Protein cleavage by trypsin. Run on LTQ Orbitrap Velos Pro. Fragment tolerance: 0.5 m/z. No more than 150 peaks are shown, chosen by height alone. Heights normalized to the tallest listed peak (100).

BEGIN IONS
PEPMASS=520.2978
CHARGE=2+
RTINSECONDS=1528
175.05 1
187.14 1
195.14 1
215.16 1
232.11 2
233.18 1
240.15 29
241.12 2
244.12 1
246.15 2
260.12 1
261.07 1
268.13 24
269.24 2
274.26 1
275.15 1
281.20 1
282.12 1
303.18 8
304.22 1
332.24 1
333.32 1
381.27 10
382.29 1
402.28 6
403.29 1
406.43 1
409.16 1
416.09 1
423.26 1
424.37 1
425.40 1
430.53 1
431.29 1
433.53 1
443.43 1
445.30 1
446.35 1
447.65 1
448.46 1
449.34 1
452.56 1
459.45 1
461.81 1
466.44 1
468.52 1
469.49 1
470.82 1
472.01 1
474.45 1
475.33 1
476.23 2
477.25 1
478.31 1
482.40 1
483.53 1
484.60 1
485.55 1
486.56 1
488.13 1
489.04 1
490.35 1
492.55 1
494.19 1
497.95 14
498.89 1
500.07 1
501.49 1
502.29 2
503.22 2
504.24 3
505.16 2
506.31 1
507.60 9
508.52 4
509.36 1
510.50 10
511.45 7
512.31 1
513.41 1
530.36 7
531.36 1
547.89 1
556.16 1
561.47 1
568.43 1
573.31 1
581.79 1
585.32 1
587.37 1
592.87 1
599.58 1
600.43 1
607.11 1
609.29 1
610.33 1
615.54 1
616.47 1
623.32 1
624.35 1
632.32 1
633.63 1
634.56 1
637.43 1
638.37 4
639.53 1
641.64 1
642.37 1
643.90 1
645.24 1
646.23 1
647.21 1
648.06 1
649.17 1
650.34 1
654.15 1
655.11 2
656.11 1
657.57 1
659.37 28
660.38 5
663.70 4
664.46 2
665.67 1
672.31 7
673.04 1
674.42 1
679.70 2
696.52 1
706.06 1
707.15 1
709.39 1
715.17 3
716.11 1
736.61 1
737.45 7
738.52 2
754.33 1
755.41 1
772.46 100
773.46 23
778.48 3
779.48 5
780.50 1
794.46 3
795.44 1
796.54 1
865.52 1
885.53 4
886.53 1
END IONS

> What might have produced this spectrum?
[+57.0215]-PIIEQVGAR 85% / something unlisted 15%

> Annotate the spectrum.
303.18  y3
402.28  y4
530.36  y5
659.37  y6
772.46  y7
885.53  y8
268.13  b2
381.27  b3
510.50  b4
638.37  b5
737.45  b6
794.46  b7
240.15  a2
382.29  b3 M+1
403.29  y4 M+1
531.36  y5 M+1
639.53  b5 M+1
660.38  y6 M+1
738.52  b6 M+1
773.46  y7 M+1
795.44  b7 M+1
886.53  y8 M+1

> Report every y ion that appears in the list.
y3, y4, y5, y6, y7 and y8.

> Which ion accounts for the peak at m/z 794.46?
m/z 794.46 represents b7, namely the first 7 residues (PIIEQVG), charge 1+.